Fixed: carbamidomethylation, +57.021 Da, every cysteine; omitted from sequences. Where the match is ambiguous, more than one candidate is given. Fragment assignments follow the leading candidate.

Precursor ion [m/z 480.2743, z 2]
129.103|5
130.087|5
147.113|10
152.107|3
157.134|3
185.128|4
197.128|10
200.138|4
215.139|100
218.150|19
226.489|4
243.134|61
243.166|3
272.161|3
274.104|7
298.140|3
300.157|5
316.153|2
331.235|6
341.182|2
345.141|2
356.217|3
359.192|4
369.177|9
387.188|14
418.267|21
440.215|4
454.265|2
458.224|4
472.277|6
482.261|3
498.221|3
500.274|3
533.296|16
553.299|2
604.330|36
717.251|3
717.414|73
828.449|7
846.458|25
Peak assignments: y1-H2O 129.103; y1-NH3 130.087; y1 147.113; internal LA-CO 157.134; internal LA 185.128; y2-H2O 200.138; a2 215.139; y2 218.150; b2 243.134; internal SLA 272.161; internal ADS 274.104; internal DSL-H2O 298.140; internal LAD 300.157; internal DSL 316.153; y3 331.235; b3 356.217; internal LADS 387.188; y4 418.267; y5 533.296; y6 604.330; y7 717.414; y8-H2O 828.449; y8 846.458
Sequence: LELADSLAK
Match confidence: secure, 99%
Competing matches: none
Elemental formula: C42H74N10O15 | Theoretical neutral mass: 958.5335 Da | Error: +0.6 ppm | Explained intensity: 87% | Backbone bonds with an ion: 8 of 8 | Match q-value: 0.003 | Source protein: Mitochondrial porin (POR1, A0ABP0C614) | Protein positions: 84-92 | Observed mass: 958.534 Da | Order taken from the database: none

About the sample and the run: The sample was obtained from Sporothrix sp. Extracellular vesicles were isolated from two sporotrichosis agents, Sporothrix brasiliensis and Sporothrix schenckii, grown on solid medium, and their protein cargo was characterised by label-free proteomics to find shared and species-specific components. Three biological replicates per species were run, mostly in technical duplicate. Proteins were proteolysed with trypsin. Which instrument and fragmentation? Orbitrap Exploris 480 and HCD.